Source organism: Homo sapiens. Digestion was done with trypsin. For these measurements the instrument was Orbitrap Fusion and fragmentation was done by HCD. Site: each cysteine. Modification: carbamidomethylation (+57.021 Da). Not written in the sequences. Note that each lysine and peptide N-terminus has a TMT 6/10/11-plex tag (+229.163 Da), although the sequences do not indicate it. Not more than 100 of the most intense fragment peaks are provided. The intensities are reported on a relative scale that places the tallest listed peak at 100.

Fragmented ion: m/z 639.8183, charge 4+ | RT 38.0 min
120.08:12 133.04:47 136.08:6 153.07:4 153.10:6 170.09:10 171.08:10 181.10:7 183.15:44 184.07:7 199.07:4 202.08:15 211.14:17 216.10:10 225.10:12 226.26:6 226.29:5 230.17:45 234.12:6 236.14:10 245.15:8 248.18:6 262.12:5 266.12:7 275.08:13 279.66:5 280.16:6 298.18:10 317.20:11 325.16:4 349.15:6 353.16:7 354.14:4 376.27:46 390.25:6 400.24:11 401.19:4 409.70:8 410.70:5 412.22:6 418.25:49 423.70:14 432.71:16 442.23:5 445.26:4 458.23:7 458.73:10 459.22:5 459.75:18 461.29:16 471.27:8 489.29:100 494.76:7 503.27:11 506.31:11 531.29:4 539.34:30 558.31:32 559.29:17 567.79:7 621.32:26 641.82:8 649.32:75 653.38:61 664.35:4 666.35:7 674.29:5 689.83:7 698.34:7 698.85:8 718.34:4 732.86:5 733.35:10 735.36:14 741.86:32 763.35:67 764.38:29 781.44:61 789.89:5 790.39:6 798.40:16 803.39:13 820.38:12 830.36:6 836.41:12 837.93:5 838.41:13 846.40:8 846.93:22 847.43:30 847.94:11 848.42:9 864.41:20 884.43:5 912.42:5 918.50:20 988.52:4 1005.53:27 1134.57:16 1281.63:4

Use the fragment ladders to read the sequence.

A precursor at m/z 639.8183 with charge 4+ means a neutral mass of 2555.244 Da.

In the y series, reading runs from the C-terminus and begins at water plus a proton (19.018):
y1 376.27: +357.25 = K(+229.16)
y2 539.34: +163.07 = Y
y3 653.38: +114.04 = N
y4 781.44: +128.06 = Q
y5 918.50: +137.06 = H
y6 1005.53: +87.03 = S
y7 1134.57: +129.04 = E
Remaining mass between the last y ion and MH+: 1421.68 = an open gap

b series from the N-terminal end, starting value H+ (1.007):
b1 317.20: +316.19 = S with the terminal +229.16
b2 418.25: +101.05 = T
b3 489.29: +71.04 = A
b4 649.32: +160.03 = C(+57.02)
b5 763.35: +114.03 = N
b6 864.41: +101.06 = T

The complement of y 1134.57 lies 558.28 from b 864.41: an open gap

So far the sequence reads STACNT(558.28 Da)ESHQNYK, with masses in place of the unread parts.

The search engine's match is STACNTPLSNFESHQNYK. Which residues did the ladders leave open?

Gap 558.28 -> PLSNF (558.280)
Total: 2555.248 Da calculated, 2555.244 Da from the precursor.

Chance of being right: 0.99
Identified fragments: 376.27 y1 +K; 539.34 y2 +Y; 653.38 y3 +N; 781.44 y4 +Q; 918.50 y5 +H; 459.75 y5(2+); 1005.53 y6 +S; 503.27 y6(2+); 1134.57 y7 +E; 567.79 y7(2+); 698.34 y9(2+) +NF; 741.86 y10(2+) +S; 798.40 y11(2+) +L; 846.93 y12(2+) +P; 317.20 b1 +S; 418.25 b2 +T; 489.29 b3 +A; 649.32 b4 +C; 763.35 b5 +N; 864.41 b6 +T; 494.76 y6-17(2+); 689.83 y9-17(2+); 732.86 y10-18(2+); 733.35 y10-17(2+); 789.89 y11-17(2+); 837.93 y12-18(2+); 838.41 y12-17(2+); 400.24 b2-18; 471.27 b3-18; 846.40 b6-18; 390.25 a2; 461.29 a3; 621.32 a4; 735.36 a5; 836.41 a6; 183.15 internal-PL-28; 184.07 internal-SN-18; 202.08 internal-SN; 211.14 internal-PL; 216.10 internal-NT; 225.10 internal-SH; 234.12 internal-NF-28; 262.12 internal-NF; 266.12 internal-HQ; 275.08 internal-CN; 280.16 internal-PLS-18; 298.18 internal-PLS; 349.15 internal-SNF; 353.16 internal-SHQ; 354.14 internal-ESH; 412.22 internal-PLSN; 559.29 internal-PLSNF; 120.08 F immonium; 133.04 C(cam) immonium; 136.08 Y immonium; 230.17 intact tag; 698.85 y9(2+) isotope; 790.39 y11-17(2+) isotope; 847.43 y12(2+) isotope